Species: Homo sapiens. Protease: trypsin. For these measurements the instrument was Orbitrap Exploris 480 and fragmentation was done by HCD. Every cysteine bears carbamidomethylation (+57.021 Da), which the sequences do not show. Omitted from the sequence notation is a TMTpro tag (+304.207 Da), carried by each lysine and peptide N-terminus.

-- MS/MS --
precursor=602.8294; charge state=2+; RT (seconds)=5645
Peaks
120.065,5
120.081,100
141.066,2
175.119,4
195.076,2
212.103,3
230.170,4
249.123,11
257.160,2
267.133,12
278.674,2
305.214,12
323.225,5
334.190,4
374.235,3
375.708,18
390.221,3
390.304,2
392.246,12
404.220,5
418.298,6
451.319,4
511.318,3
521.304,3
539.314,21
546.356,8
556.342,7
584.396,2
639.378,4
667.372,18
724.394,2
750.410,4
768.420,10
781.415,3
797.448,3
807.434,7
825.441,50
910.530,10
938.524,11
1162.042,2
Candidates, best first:
  SFQTGLFT (99%)
Modifications: only the fixed ones
Calculated mass: 1203.6460 Da
Error: -1.5 ppm
Intensity explained: 76%
Bonds covered: 7 of 7
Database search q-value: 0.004
Measured neutral mass: 1203.644 Da
Order not fixed by the main ion series: none
Assigned peaks: 120.081 [imm. F], 825.441 [b5], 539.314 [b2], 667.372 [b3], 392.246 [b1], 267.133 [y2], 305.214 [whole tag], 938.524 [b6], 249.123 [y2-H2O], 768.420 [b4], 910.530 [a6], 807.434 [b5-H2O], 120.065 [y1], 750.410 [b4-H2O], 639.378 [a3], 521.304 [b2-H2O], 511.318 [a2], 797.448 [a5]